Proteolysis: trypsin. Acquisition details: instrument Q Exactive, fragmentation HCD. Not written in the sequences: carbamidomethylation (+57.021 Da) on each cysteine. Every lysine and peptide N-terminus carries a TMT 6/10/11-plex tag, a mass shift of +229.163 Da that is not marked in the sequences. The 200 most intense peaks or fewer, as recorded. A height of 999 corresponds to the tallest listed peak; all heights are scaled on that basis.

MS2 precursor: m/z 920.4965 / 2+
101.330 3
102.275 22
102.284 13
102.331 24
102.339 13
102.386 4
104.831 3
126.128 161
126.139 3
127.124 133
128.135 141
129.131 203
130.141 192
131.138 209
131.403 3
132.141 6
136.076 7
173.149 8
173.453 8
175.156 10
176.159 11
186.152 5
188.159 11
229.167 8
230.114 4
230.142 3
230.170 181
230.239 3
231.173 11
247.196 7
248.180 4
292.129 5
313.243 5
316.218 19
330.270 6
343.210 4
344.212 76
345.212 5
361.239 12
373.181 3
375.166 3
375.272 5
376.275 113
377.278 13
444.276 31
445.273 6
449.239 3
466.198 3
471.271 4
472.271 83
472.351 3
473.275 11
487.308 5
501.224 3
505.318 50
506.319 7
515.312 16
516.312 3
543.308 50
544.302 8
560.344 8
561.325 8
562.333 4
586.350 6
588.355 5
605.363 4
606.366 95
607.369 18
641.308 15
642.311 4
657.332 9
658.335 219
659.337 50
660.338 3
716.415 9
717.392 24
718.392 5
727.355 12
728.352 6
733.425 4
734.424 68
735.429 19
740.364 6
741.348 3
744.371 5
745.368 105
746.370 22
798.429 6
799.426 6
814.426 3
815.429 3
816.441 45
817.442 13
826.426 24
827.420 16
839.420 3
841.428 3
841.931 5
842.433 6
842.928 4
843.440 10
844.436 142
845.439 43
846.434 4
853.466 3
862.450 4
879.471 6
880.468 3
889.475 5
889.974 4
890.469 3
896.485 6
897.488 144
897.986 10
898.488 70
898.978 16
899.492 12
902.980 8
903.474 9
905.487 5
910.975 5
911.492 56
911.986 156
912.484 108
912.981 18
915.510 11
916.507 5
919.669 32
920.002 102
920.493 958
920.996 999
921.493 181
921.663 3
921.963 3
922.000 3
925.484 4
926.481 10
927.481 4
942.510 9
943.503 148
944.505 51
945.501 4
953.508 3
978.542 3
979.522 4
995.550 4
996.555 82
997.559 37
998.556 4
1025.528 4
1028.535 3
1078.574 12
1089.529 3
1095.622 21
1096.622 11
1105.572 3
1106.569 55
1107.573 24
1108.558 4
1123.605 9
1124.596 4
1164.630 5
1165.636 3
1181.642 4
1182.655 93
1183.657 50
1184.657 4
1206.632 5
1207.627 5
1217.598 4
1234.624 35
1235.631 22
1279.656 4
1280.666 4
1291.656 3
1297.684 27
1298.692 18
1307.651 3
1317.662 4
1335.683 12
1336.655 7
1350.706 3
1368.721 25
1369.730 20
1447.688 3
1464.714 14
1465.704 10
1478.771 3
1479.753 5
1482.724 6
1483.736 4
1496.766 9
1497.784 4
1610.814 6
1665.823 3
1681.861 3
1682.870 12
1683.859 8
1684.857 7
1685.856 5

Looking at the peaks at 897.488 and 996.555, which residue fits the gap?
The match is valine (V): gap 99.067, residue mass 99.068.

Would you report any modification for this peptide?
No.

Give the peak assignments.
ion	m/z
y1 +K	376.275
y2 +E	505.318
y3 +T	606.366
y4 +Q	734.424
y5 +Y	897.488
y6 +V	996.555
y7 +V	1095.622
y8 +S	1182.655
y9 +D	1297.684
y10 +A	1368.721
y11 +Q	1496.766
b1 +N	344.212
b2 +Q	472.271
b3 +A	543.308
b4 +D	658.335
b5 +S	745.368
b6 +V	844.436
b7 +V	943.503
b8 +Y	1106.569
b9 +Q	1234.624
b10 +T	1335.683
b11 +E	1464.714
y2-H2O	487.308
y3-H2O	588.355
y4-H2O	716.415
y4-NH3	717.392
y5-H2O	879.471
y6-H2O	978.542
y6-NH3	979.522
y9-NH3	1280.666
y10-H2O	1350.706
y11-H2O	1478.771
y11-NH3	1479.753
b4-NH3	641.308
b5-H2O	727.355
b6-H2O	826.426
b7-H2O	925.484
b7-NH3	926.481
b9-NH3	1217.598
b10-H2O	1317.662
b11-NH3	1447.688
a1	316.218
a2	444.276
a3	515.312
a6	816.441
a7	915.510
a8	1078.574
a9	1206.632
prec-H2O²⁺	911.492
prec-NH3²⁺	911.986
prec²⁺	920.493
internal QT	230.114
internal YQ	292.129
internal SVVY	449.239
immonium Y	136.076
cleaved tag	230.170
reporter ion	126.128
reporter ion	127.124
reporter ion	128.135
reporter ion	129.131
reporter ion	130.141
reporter ion	131.138
reporter ion isotope	132.141
cleaved tag isotope	231.173
y1 isotope	377.278
b2 isotope	473.275
y2 isotope	506.319
a3 isotope	516.312
y3 isotope	607.369
b4-NH3 isotope	642.311
b4 isotope	659.337
b4 2nd isotope	660.338
y4-NH3 isotope	718.392
b5-H2O isotope	728.352
y4 isotope	735.429
b5 isotope	746.370
a6 isotope	817.442
b6 isotope	845.439
y5-H2O isotope	880.468
y5 isotope	898.488
y5 2nd isotope	899.492
prec-NH3²⁺ isotope	912.484
prec-NH3²⁺ 2nd isotope	912.981
a7 isotope	916.507
prec²⁺ isotope	920.996
prec²⁺ 2nd isotope	921.493
prec²⁺ 3rd isotope	922.000
b7-NH3 isotope	927.481
b7 isotope	944.505
b7 2nd isotope	945.501
y6 isotope	997.559
y6 2nd isotope	998.556
y7 isotope	1096.622
b8 isotope	1107.573
y8 isotope	1183.657
y8 2nd isotope	1184.657
a9 isotope	1207.627
b9 isotope	1235.631
y9 isotope	1298.692
y10 isotope	1369.730

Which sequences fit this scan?
1. NQADSVVYQTEK [99%]